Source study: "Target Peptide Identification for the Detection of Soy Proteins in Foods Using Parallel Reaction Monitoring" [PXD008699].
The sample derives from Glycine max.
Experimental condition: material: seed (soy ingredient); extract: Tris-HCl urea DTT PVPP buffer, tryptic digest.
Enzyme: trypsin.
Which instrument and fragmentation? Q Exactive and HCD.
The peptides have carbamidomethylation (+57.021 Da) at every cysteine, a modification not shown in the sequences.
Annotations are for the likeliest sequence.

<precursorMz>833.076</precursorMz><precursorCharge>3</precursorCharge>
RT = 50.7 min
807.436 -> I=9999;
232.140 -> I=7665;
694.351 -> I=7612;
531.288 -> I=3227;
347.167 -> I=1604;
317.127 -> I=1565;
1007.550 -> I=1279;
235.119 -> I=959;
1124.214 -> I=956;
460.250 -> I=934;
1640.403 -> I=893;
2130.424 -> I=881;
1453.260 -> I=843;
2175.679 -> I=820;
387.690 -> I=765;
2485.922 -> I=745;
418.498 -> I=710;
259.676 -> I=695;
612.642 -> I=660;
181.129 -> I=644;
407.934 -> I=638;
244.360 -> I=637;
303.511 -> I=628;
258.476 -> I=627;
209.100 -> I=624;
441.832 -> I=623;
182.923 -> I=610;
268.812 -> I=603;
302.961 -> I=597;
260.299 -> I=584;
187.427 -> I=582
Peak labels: 232.140 -> y(2) +GR; 347.167 -> y(3) +N(+0.98); 460.250 -> y(4) +L; 531.288 -> y(5) +A; 694.351 -> y(6) +Y; 807.436 -> y(7) +I; 1007.550 -> y(9) +SI; 235.119 -> int PH
Top hit: NAM(+15.99)FVPHYTLN(+0.98)ANSIIYALN(+0.98)GR (unlikely); alternatively N(+0.98)AM(+15.99)FVPHYTLNANSIIYALN(+0.98)GR (unlikely); alternatively NAM(+15.99)FVPHYTLNAN(+0.98)SIIYALN(+0.98)GR (unlikely)
These differ only in where the modification sits.
Precursor neutral mass: 2496.206 Da